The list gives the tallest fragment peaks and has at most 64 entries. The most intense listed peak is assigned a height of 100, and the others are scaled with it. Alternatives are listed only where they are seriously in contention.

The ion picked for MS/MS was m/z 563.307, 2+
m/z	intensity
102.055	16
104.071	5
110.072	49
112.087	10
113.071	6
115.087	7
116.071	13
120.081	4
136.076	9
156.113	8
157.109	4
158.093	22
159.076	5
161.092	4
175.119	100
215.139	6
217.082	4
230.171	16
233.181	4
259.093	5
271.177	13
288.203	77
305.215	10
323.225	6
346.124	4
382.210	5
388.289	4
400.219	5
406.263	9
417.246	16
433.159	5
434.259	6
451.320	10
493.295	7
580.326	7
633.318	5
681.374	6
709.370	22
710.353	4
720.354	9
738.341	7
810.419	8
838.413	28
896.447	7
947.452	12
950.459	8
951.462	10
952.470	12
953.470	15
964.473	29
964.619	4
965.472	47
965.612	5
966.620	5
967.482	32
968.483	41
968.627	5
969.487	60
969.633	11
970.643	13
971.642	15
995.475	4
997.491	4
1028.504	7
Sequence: [TMTpro]-TSSEELR
Confidence in the match: high
Calculated mass: 1124.5998 Da
Explained intensity: 42%
Protein's organism: Homo sapiens
Order not shown by the fragments: none
Peak annotations:
102.055	16	Imm-E
104.071	5	unknown
110.072	49	unknown
112.087	10	Imm-R-17
113.071	6	unknown
115.087	7	unknown
116.071	13	unknown
120.081	4	unknown
136.076	9	unknown
156.113	8	unknown
157.109	4	y1-18
158.093	22	y1-17
159.076	5	unknown
161.092	4	unknown
175.119	100	y1
215.139	6	unknown
217.082	4	unknown
230.171	16	unknown
233.181	4	unknown
259.093	5	unknown
271.177	13	y2-17
288.203	77	y2
305.215	10	whole tag
323.225	6	unknown
346.124	4	internal SEE
382.210	5	unknown
388.289	4	unknown
400.219	5	y3-17
406.263	9	b1
417.246	16	y3
433.159	5	internal SSEE
434.259	6	unknown
451.320	10	unknown
493.295	7	b2
580.326	7	b3
633.318	5	y5
681.374	6	a4
709.370	22	b4
710.353	4	unknown
720.354	9	y6
738.341	7	unknown
810.419	8	a5
838.413	28	b5
896.447	7	unknown
947.452	12	unknown
950.459	8	unknown
951.462	10	unknown
952.470	12	unknown
953.470	15	unknown
964.473	29	unknown
964.619	4	unknown
965.472	47	unknown
965.612	5	unknown
966.620	5	unknown
967.482	32	unknown
968.483	41	unknown
968.627	5	unknown
969.487	60	unknown
969.633	11	unknown
970.643	13	unknown
971.642	15	unknown
995.475	4	unknown
997.491	4	unknown
1028.504	7	unknown

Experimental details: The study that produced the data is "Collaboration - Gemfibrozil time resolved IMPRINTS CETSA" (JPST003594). This sample is of Homo sapiens origin. Experimental condition: strain: PC3; fraction: 18. Enzymatic digestion was performed using trypsin. Tandem mass spectra were obtained on Q Exactive by means of HCD fragmentation.